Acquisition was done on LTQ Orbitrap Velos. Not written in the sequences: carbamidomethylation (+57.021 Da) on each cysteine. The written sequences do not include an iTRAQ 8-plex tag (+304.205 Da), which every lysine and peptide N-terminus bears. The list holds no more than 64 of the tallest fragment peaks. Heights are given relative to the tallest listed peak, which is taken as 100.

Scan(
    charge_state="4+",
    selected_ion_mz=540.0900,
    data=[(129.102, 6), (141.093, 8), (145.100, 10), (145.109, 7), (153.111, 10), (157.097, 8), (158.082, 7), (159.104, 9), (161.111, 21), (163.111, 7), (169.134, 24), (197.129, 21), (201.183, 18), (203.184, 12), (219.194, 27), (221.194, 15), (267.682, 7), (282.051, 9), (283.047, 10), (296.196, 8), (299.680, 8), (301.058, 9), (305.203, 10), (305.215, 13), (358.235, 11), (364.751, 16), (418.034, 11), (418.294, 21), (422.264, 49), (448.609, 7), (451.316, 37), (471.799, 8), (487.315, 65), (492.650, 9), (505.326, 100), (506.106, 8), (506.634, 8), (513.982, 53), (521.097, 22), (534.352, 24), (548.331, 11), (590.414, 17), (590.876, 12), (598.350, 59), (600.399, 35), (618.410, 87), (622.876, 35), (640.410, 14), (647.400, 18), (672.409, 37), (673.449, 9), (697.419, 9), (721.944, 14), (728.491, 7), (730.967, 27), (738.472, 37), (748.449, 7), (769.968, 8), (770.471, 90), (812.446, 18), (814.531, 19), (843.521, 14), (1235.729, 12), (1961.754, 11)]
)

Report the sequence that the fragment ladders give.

The precursor sits at m/z 540.0900 with charge 4+, so the neutral mass is 2156.331 Da.

Starting from water plus a proton (19.018), the y series reads from the C-terminus:
y1 451.316: +432.298 = K(+304.21)
y2 598.350: +147.034 = M(+15.99)
y3 697.419: +99.069 = V
y4 812.446: +115.027 = D
Spacing between the final y ion and MH+: 1344.89 = an open gap

b-ion series, N-terminus onward, starting at 1.007 (a proton):
b1 418.294: +417.287 = L/I with the terminal +304.21
b2 505.326: +87.032 = S
b3 618.410: +113.084 = L/I
b5 814.531: +196.121 = a gap that may be P + V (this step gives no order)

From b 814.531, y 812.446 and the neutral mass: 531.37 = a gap that may be K(+304.21) + V (this step gives no order)

Combined: LSL[196.121 Da][531.37 Da]DVM(+15.99)K. These steps give only the mass of each gap. L = Leu or Ile.

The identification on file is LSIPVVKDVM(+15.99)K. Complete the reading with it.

PV accounts for the 196.121 gap (calc. 196.121).
VK(+304.21) accounts for the 531.37 gap (calc. 531.369).
Peptide mass: 2156.337 Da (calculated).

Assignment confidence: secure
Ion assignments:
451.316 → y1
598.350 → y2
299.680 → y2++
697.419 → y3
812.446 → y4
622.876 → y5++
672.409 → y6++
448.609 → y6+++
721.944 → y7++
770.471 → y8++
513.982 → y8+++
418.294 → b1
505.326 → b2
618.410 → b3
814.531 → b5
673.449 → b7++
730.967 → b8++
534.352 → y2-CH4SO
267.682 → y2-CH4SO++
748.449 → y4-CH4SO
590.876 → y5-CH4SO++
640.410 → y6-CH4SO++
738.472 → y8-CH4SO++
487.315 → b2-H2O
600.399 → b3-H2O
590.414 → a3
169.134 → internal PV-CO
197.129 → internal PV
296.196 → internal PVV
548.331 → internal KD
647.400 → internal VKD
728.491 → internal PVVK
843.521 → internal PVVKD
305.215 → whole tag